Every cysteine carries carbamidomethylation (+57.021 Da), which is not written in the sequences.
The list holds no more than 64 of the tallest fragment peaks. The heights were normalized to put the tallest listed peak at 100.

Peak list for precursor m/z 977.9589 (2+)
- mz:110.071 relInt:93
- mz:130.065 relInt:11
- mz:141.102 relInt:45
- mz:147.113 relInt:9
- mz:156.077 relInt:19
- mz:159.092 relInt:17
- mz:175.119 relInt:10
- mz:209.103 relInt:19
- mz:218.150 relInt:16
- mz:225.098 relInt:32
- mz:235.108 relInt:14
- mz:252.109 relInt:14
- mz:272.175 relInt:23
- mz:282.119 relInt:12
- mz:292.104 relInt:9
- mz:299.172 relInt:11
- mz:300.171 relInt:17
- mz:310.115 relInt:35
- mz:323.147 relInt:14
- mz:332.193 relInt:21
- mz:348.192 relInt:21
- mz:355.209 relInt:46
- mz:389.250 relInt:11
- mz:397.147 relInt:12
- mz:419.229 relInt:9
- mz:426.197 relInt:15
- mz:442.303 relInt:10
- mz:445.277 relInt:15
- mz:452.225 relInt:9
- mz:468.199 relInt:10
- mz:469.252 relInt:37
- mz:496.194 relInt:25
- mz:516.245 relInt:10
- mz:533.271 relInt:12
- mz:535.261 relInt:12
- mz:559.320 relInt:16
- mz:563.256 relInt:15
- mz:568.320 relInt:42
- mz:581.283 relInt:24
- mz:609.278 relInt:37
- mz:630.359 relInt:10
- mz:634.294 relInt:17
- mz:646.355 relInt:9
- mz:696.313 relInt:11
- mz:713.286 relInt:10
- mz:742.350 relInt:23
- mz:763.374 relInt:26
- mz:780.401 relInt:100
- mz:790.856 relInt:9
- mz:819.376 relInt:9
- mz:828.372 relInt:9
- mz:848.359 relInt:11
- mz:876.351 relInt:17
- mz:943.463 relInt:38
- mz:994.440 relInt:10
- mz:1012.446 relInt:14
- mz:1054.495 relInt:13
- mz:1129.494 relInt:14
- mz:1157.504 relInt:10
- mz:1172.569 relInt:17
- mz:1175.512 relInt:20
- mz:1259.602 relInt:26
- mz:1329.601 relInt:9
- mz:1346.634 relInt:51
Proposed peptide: IWGN[+0.9840]HSSTQYPDVNHAK [99%]
Mods: deamidation on N4
Formula: C86H123N25O28
Calculated mass: 1953.8969 Da
Error: +3.2 ppm
Source protein: Malate dehydrogenase, cytoplasmic (MDH1, P40925)
Location: 183-199
Neutral mass: 1953.903 Da
Order taken from the database: I1-W2, G3-N4, T8-Q9, P11-D12
Peak annotations: 147.11 y1 | 218.15 y2 | 355.21 y3 | 469.25 y4 | 568.32 y5 | 780.40 y7 | 943.46 y8 | 1172.57 y10 | 1259.60 y11 | 1346.63 y12 | 742.35 y13++ | 828.37 y15++ | 300.17 b2 | 609.28 b5 | 696.31 b6 | 1012.45 b9 | 1175.51 b10 | 452.23 y4-NH3 | 763.37 y7-NH3 | 1054.50 y9-NH3 | 1329.60 y12-NH3 | 790.86 y14-H2O++ | 819.38 y15-H2O++ | 994.44 b9-H2O | 1157.50 b10-H2O | 272.18 a2 | 581.28 a5 | 209.10 int HA | 225.10 int HS | 252.11 int NH | 310.12 int GN[+0.9840]H | 323.15 int NHA | 397.15 int GN[+0.9840]HS | 426.20 int PDVN | 496.19 int WGN[+0.9840]H | 563.26 int PDVNH | 634.29 int PDVNHA | 110.07 H immonium | 159.09 W immonium

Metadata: This sample is of Homo sapiens origin. The method of fragmentation was HCD.